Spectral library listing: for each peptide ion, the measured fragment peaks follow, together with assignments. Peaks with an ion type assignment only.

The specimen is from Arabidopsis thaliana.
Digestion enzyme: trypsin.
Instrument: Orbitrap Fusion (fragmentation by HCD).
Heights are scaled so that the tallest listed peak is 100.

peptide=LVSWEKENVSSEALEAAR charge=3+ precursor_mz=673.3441
159.091 13 W immonium
175.119 11 y1
185.164 100 a2
213.159 46 b2
246.123 14 internal SW-CO
274.118 26 internal SW
317.193 23 y3
446.236 35 y4
559.321 50 y5
630.357 52 y6
759.396 24 y7
846.432 42 y8
894.929 11 y16-NH3++
903.441 32 y16++
903.940 51 y16++ 13C
933.464 72 y9
1032.530 14 y10
Estimated confidence: 99%

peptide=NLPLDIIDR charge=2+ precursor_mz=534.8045
86.097 23 L/I immonium
88.040 2 D immonium
175.121 17 y1
183.152 21 internal LP-CO
200.142 81 a2
211.147 9 internal LP
228.137 9 b2
229.121 1 internal LD
290.148 3 y2
325.190 2 b3
326.177 9 internal PLD
403.237 6 y3
421.249 38 y7++
439.265 4 internal LPLD
516.323 19 y4
631.352 39 y5
744.437 28 y6
824.464 2 y7-NH3
841.491 100 y7
Estimated confidence: 99%

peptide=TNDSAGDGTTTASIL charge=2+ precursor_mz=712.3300
132.102 37 y1
216.098 100 b2
230.078 16 internal GDG
245.186 94 y2
331.125 78 b3
400.148 22 b4-H2O
418.158 30 b4
471.184 49 b5-H2O
489.196 45 b5
643.236 22 b7-H2O
661.243 59 b7
700.253 19 b8-H2O
718.267 21 b8
801.302 49 b9-H2O
819.314 55 b9
902.352 76 b10-H2O
920.358 27 b10
1003.390 35 b11-H2O
1021.401 21 b11
1074.441 19 b12-H2O
1161.469 86 b13-H2O
Estimated confidence: 99%